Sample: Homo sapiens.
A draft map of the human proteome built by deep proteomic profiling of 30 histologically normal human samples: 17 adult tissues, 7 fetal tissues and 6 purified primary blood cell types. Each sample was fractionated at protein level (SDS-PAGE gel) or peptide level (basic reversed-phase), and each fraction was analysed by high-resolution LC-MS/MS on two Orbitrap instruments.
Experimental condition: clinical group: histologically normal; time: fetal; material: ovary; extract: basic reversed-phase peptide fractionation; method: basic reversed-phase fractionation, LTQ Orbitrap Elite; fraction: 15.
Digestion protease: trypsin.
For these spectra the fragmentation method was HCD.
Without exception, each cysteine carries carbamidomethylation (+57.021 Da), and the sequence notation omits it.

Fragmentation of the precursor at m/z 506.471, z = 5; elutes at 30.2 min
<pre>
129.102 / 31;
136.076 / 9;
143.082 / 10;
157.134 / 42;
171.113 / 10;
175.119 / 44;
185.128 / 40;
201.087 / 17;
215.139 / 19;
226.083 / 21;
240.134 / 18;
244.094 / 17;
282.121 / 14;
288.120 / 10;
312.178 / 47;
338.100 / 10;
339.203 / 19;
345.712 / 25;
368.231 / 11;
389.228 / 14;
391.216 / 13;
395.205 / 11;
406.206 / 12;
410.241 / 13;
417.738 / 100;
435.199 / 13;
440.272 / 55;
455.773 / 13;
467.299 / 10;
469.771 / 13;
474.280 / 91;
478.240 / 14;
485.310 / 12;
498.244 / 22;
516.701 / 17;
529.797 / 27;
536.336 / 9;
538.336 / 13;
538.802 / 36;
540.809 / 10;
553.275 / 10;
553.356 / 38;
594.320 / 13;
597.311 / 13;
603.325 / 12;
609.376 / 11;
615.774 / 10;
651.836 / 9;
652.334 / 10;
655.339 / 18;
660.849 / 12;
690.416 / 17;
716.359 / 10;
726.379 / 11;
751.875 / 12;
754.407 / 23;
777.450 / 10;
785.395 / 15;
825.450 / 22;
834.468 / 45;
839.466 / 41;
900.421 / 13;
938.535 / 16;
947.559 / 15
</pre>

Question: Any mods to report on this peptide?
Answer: Modifications to report: none.

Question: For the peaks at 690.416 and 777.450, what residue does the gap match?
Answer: Observed difference: 87.034. Matching residue: serine (S). Residue mass: 87.032.

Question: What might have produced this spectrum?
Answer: LASEAKPAAVAAENEEIGSHIKHR
Confidence: 99%

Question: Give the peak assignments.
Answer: y7 2+ at 417.738, y8 2+ at 474.280, y3 at 440.272, y2 at 312.178, y7 at 834.468, y1 at 175.119, a2 at 157.134, b9 at 839.466, b2 at 185.128, y4 at 553.356, y9 2+ at 538.802, y9-H2O 2+ at 529.797, y5 2+ at 345.712, int(EN-H2O) at 226.083, int(PAAV) at 339.203, int(PAA) at 240.134, y5 at 690.416, int(EN) at 244.094, int(EA) at 201.087, b10 at 938.535, y8 at 947.559, int(GSH) at 282.121, y6 2+ at 389.228, int(PAAVA) at 410.241, y10-H2O 2+ at 594.320, b10 2+ at 469.771, y13-NH3 2+ at 751.875, y10 2+ at 603.325, int(AKPA) at 368.231, int(IGSH) at 395.205, b12 2+ at 540.809, int(AA) at 143.082, y12-NH3 2+ at 716.359, int(ASE) at 288.120, y6 at 777.450, int(AV) at 171.113, y11-NH3 2+ iso1 at 652.334, y4-NH3 at 536.336, y11-NH3 2+ at 651.836

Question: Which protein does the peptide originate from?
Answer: Talin-1 (TLN1, Q9Y490), residues 1896 to 1919.

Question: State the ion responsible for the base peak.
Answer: m/z 417.738: y7 2+, the last 7 residues (GSHIKHR), charge 2+.

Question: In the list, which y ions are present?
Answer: y1, y2, y3, y4, y5, y6, y7, y8, y9 and y10.

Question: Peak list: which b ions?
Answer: b2, b9, b10 and b12.